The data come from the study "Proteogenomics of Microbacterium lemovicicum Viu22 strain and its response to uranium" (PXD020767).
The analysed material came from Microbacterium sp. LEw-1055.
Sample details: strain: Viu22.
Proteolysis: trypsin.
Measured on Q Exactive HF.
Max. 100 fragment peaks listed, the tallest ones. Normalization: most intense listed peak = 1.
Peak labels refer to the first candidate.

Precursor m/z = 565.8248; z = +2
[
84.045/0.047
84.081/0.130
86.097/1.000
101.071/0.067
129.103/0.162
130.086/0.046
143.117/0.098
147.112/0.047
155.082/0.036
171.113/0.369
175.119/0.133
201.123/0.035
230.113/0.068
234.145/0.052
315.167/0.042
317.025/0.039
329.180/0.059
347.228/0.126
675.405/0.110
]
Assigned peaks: imm(Q-NH3) = 84.05, imm(K-NH3) = 84.08, imm(L/I) = 86.10, imm(Q) = 101.07, y1-H2O = 129.10, y1-NH3 = 130.09, a2 = 143.12, y1 = 147.11, b2 = 171.11, internal-VT = 201.12, internal-TQ = 230.11, y2 = 234.15, internal-VTQ = 329.18, y3 = 347.23, y6 = 675.41
Putative IDs:
1. LGADVTQVLSK - 0.99
Modifications: none
Molecular formula: C49H87N13O17
Monoisotopic mass: 1129.6343 Da
Explained intensity: 91%
Bond coverage: 5 of 10
Precursor neutral mass: 1129.635 Da